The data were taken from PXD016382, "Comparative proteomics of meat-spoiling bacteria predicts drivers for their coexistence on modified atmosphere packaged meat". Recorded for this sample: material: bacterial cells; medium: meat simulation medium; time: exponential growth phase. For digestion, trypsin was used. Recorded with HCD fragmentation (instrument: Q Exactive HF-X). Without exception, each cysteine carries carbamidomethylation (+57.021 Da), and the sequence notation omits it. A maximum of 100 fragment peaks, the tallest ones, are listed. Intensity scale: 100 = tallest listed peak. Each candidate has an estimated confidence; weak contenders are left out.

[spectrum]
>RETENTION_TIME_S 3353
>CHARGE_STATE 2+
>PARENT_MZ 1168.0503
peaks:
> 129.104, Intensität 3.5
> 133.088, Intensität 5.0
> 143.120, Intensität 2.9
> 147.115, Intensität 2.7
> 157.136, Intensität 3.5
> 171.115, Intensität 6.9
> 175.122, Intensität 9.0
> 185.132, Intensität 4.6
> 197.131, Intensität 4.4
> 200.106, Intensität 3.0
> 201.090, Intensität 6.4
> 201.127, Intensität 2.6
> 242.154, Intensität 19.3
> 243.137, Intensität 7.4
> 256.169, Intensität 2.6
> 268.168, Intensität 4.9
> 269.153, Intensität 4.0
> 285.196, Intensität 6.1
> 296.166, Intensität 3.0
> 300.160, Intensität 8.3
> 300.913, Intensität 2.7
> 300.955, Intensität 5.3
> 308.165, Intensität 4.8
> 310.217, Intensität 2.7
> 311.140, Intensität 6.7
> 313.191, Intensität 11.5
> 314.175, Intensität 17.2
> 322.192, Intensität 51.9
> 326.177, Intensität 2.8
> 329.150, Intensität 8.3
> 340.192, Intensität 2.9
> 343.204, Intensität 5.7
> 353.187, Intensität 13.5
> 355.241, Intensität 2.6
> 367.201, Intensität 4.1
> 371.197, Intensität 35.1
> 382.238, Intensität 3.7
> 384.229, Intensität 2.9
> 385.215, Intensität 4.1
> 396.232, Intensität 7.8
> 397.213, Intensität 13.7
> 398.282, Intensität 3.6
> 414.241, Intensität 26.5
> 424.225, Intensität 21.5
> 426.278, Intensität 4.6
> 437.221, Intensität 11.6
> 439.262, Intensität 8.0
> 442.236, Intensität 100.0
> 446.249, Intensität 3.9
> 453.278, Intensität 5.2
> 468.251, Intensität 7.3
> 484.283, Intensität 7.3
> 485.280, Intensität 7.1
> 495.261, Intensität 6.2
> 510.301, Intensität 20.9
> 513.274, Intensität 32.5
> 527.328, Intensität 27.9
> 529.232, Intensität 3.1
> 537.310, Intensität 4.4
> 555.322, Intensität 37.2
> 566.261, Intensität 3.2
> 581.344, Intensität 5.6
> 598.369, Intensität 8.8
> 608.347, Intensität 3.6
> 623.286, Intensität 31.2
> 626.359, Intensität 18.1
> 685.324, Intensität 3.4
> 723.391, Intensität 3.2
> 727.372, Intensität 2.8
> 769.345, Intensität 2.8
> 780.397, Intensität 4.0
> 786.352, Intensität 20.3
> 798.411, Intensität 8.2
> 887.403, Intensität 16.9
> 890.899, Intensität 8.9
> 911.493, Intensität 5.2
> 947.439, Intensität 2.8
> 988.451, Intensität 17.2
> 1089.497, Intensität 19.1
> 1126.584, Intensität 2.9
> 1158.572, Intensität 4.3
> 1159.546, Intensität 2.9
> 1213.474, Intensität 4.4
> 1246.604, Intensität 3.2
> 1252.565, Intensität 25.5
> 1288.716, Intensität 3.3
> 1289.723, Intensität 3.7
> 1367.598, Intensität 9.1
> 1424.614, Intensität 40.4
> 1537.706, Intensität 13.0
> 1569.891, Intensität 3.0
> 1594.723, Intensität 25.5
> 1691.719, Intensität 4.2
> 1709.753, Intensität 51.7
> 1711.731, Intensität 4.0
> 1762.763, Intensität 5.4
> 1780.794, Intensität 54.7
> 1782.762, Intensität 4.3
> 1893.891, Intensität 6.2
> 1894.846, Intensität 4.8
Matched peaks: 175.12 y1 +R, 322.19 y2 +F, 437.22 y3 +D, 566.26 y4 +E, 623.29 y5 +G, 786.35 y6 +Y, 887.40 y7 +T, 988.45 y8 +T, 1089.50 y9 +T, 1252.57 y10 +Y, 1367.60 y11 +D, 1424.61 y12 +G, 1537.71 y13 +L, 1594.72 y14 +G, 1709.75 y15 +N(deam), 1780.79 y16 +A, 890.90 y16²⁺, 1893.89 y17 +I, 947.44 y17²⁺, 242.15 b3 +AGL, 371.20 b4 +E, 442.24 b5 +A, 555.32 b6 +I, 626.36 b7 +A, 798.41 b9 +N(deam)G, 911.49 b10 +L, 1246.60 b13 +GDY, 1762.76 y16-H2O, 353.19 b4-H2O, 424.23 b5-H2O, 537.31 b6-H2O, 608.35 b7-H2O, 780.40 b9-H2O, 343.20 a4, 414.24 a5, 527.33 a6, 1159.55 parent-NH3²⁺, 143.12 int. GL-CO, 157.14 int. AI-CO, 171.12 int. GL, 185.13 int. AI, 201.09 int. EA, 243.14 int. LE, 256.17 int. AIA, 296.17 int. LEA-H2O, 300.16 int. GLE, 314.18 int. LEA, 385.22 int. EAIA
Leading candidate: AGLEAIAN(deam)GLGDYTTTYGEDFR [99%]
Chemical formula: C102H151N25O38 | Calculated mass: 2334.0652 Da | Bond coverage: 19 of 21 | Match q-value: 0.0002 | Protein: 3D-(3,5/4)-trihydroxycyclohexane-1,2-dione acylhydrolase (Decyclizing) (iolD, A0A1D2LCV4) | Position in protein: 347-368 | Organism: Brochothrix thermosphacta | Observed mass: 2334.086 Da | Residues the ladder does not order: A1-L3